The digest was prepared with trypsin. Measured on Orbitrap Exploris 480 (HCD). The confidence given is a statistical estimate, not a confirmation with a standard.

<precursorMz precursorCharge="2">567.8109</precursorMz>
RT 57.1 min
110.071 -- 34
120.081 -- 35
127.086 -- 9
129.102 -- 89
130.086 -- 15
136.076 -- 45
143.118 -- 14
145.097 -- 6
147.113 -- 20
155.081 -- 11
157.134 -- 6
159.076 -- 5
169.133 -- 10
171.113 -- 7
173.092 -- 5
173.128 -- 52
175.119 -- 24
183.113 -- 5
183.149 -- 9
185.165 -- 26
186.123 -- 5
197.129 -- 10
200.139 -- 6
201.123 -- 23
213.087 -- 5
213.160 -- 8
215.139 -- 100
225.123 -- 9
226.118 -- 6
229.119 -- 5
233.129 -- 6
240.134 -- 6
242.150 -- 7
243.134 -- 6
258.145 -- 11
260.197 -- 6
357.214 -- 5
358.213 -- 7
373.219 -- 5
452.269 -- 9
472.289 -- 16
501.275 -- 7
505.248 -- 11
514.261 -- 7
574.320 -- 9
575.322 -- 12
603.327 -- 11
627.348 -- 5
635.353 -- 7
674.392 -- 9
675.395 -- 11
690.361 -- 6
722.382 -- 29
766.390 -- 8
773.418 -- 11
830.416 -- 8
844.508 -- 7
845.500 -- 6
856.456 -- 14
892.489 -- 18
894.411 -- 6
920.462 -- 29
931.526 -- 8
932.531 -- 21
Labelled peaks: y1 +R (175.119), y4 +PTV (472.289), y5 +Y (635.353), y6 +S (722.382), y8 +GI (892.489), b2 +EL (243.134), y3-NH3 (358.213), b2-H2O (225.123), a2 (215.139), int. GIS-H2O (240.134), int. GIS (258.145), Y immonium (136.076)
Ranking:
* ELGISYPTVR - 0.98
Mods: none
Calculated monoisotopic mass: 1133.6081 Da
Error: -0.7 ppm
Explained intensity: 29%
Backbone bonds with an ion: 5 of 9
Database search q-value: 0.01
Order not fixed by the main ion series: E1-L2, G3-I4, P7-V9